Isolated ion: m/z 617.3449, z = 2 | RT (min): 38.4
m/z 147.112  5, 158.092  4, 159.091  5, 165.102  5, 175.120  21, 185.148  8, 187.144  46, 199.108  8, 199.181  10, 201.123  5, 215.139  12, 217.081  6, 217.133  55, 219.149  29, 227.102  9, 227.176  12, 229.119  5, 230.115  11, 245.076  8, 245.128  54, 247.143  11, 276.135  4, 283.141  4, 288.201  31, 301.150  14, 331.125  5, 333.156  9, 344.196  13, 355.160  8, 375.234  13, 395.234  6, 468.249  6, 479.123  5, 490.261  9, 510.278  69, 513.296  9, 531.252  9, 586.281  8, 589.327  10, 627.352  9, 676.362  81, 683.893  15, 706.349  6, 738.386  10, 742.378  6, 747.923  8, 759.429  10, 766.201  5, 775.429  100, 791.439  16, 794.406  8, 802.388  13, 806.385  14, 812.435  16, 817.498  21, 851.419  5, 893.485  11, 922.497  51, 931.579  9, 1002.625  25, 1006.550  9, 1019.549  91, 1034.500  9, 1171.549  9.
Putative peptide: TLPFVSVDLSR - 0.99
Molecular formula: C56H92N14O17
Matched intensity: 62%
Bond coverage: 8 of 10
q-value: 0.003
Neutral mass: 1232.675 Da
Interpreted peaks:
  158.092 y1-NH3
  175.120 y1
  187.144 a2
  201.123 int LS
  215.139 b2
  217.133 int PF-CO
  219.149 int FV-CO
  229.119 int DL
  245.128 int PF
  247.143 int FV
  344.196 int PFV
  375.234 y3
  490.261 y4
  510.278 y9++
  589.327 y5
  627.352 b6-H2O
  676.362 y6
  775.429 y7
  922.497 y8
  1019.549 y9

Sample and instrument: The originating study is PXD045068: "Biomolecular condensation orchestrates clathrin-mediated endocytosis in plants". The sample comes from Arabidopsis thaliana. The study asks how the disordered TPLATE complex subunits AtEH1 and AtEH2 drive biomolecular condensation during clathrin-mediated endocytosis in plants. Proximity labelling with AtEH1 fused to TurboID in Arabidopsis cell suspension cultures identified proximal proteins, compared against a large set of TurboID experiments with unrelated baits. Recorded for this sample: strain: PSB-D; material: cell suspension culture. Proteolysis: trypsin. Spectra were acquired on Q Exactive.